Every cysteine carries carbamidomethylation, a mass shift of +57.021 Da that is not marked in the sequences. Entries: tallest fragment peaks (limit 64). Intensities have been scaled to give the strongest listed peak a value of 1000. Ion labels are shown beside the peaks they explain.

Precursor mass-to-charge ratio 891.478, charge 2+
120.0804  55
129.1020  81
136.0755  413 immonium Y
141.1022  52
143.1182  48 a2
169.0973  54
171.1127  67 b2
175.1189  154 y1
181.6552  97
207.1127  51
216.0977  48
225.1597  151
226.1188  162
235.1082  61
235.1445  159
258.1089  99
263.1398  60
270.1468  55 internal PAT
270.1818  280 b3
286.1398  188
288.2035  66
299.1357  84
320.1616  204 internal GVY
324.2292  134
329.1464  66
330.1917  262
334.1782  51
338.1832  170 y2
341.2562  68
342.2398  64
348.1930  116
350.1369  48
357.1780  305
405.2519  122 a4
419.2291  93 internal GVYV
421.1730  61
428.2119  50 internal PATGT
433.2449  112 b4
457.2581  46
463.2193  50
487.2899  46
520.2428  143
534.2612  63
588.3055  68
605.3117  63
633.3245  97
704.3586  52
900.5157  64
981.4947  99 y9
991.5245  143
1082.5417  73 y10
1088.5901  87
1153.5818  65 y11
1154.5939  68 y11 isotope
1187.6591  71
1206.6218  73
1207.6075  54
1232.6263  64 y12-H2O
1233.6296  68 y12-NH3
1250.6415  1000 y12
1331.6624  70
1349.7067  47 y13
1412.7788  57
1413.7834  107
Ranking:
- LGVYVPATGTTAAIEYR - firm, 99%
Modifications: none
Explained intensity: 45%
Backbone bonds with an ion: 9 of 16
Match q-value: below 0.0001
Protein match: Beta-lactamase (blaC, P9WKD3)
Organism: Mycobacterium tuberculosis
Measured neutral mass: 1780.941 Da

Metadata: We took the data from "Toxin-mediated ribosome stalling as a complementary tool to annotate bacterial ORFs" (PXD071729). Organism of origin: Mycobacterium tuberculosis H37Rv. The protein sample was treated with trypsin for digestion. Measurements were performed with Orbitrap Eclipse as the instrument.